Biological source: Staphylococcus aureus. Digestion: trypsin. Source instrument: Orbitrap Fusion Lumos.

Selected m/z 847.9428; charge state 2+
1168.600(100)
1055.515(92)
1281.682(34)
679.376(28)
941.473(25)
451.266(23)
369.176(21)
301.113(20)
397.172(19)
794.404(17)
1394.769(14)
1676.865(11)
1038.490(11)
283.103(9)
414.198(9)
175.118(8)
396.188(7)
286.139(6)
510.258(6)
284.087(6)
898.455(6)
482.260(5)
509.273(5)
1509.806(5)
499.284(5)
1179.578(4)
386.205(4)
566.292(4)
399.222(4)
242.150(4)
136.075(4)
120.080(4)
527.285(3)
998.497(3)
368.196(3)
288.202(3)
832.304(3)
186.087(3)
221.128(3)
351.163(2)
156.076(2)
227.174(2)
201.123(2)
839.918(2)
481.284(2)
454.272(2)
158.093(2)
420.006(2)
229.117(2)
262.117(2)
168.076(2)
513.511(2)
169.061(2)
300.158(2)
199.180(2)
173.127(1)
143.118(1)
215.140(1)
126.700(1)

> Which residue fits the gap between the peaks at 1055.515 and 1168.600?
The match is leucine or isoleucine (L/I): gap 113.085, residue mass 113.084.

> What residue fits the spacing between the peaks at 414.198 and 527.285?
A difference of 113.087 is observed; it matches leucine or isoleucine (L/I), residue mass 113.084.

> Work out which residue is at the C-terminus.
Arginine (R).

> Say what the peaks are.
175.118 -> y1, 288.202 -> y2, 451.266 -> y3, 566.292 -> y4, 679.376 -> y5, 794.404 -> y6, 941.473 -> y7, 1055.515 -> y8, 1168.600 -> y9, 1281.682 -> y10, 1394.769 -> y11, 1509.806 -> y12, 186.087 -> b2, 301.113 -> b3, 414.198 -> b4, 527.285 -> b5, 1038.490 -> y8-NH3, 168.076 -> b2-H2O, 169.061 -> b2-NH3, 283.103 -> b3-H2O, 284.087 -> b3-NH3, 396.188 -> b4-H2O, 397.172 -> b4-NH3, 509.273 -> b5-H2O, 510.258 -> b5-NH3, 998.497 -> b9-H2O, 158.093 -> a2, 386.205 -> a4, 499.284 -> a5, 199.180 -> LL-CO internal, 201.123 -> DL-CO internal, 227.174 -> LL internal, 229.117 -> DL internal, 262.117 -> NF internal, 286.139 -> GDL internal, 399.222 -> GDLL internal, 120.080 -> F immonium, 136.075 -> Y immonium

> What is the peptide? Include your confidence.
QGDLLINFDLDYIR
Confidence: near certain
Could also be: none

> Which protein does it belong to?
PTS system glucose-specific EIICBA component (ptsG, Q99X32), residues 628 to 641.

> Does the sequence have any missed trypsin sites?
No, none.